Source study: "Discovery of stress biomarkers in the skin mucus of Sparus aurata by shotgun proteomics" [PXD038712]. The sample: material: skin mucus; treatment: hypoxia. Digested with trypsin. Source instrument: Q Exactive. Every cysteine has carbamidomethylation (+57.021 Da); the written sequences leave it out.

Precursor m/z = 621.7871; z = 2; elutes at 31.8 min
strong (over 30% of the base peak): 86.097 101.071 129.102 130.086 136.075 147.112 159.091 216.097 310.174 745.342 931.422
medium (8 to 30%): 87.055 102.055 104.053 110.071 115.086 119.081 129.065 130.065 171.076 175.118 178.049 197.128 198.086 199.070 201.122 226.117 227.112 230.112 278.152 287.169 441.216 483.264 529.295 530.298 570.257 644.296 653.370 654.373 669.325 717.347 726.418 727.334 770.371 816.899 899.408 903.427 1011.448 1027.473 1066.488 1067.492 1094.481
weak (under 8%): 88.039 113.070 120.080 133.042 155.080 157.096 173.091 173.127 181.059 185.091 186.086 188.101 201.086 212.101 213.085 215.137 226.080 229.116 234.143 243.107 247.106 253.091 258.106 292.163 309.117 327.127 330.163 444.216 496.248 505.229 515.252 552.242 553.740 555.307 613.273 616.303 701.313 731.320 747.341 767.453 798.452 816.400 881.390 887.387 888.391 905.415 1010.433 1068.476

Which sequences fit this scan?
TNQETVEYMK (prob. 0.99)

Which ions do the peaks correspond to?
y1 (147.112), imm. Y (136.075), y1-H2O (129.102), y1-NH3 (130.086), imm. Q (101.071), b2 (216.097), y6 (770.371), y4 (570.257), imm. E (102.055), y3 (441.216), b2-H2O (198.086), y2 (278.152), y7 (899.408), imm. N (87.055), b2-NH3 (199.070), y8 (1027.473), imm. M (104.053), y5 (669.325), int ETV (330.163), b3-NH3 (327.127), y8-H2O++ (505.229), precursor-NH3++ (613.273), y4-H2O (552.242), a2 (188.101)